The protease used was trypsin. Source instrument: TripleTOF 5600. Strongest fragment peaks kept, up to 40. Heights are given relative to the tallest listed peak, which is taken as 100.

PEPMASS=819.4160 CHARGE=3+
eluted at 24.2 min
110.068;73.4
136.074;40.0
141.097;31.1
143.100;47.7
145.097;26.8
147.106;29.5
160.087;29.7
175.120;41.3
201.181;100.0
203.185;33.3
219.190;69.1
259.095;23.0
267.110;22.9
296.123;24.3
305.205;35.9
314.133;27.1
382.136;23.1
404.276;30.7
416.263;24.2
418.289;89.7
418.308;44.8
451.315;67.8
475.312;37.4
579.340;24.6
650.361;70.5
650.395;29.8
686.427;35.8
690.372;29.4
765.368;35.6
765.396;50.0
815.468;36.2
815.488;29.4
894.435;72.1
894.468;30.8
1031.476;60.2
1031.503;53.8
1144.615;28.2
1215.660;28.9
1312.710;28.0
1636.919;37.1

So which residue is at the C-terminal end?
R, arginine.

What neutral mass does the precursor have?
2455.226 Da; that is (m/z − 1.00728) times 3.

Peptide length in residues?
20 residues.

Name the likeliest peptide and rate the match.
(+304.21)-IGPNEPSELAIHEN(+0.98)AYGLAR
Conf.: secure, 99%
Other contenders: -

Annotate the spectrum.
418.289 is b_1, 110.068 is immonium H, 894.435 is y_8, 650.361 is y_6, 1031.503 is y_9, 765.396 is y_7, 175.120 is y_1, 136.074 is immonium Y, 475.312 is b_2, 815.468 is b_5, 686.427 is b_4, 1312.710 is b_10, 416.263 is y_4, 382.136 is int(HEN(+0.98))